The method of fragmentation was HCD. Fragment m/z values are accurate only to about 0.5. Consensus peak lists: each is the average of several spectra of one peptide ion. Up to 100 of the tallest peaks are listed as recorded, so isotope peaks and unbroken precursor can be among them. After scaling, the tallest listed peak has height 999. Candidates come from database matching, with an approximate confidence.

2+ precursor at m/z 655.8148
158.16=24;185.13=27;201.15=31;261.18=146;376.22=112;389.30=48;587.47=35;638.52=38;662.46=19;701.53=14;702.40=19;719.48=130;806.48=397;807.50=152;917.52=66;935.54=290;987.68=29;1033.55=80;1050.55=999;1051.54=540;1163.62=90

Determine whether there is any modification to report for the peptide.
Negative.

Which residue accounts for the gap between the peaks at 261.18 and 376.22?
The step is 115.04; aspartate (D) has residue mass 115.03 and matches it.

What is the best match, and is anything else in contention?
FLDESDNTITR 0.99

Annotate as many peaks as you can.
y3 = 389.30, y6 = 719.48, y7 = 806.48, y8 = 935.54, y9 = 1050.55, y10 = 1163.62, b2 = 261.18, b3 = 376.22, y1-NH3 = 158.16, y5-NH3 = 587.47, y6-H2O = 701.53, y6-NH3 = 702.40, y8-H2O = 917.52, y9-NH3 = 1033.55, y7+i = 807.50, y9+i = 1051.54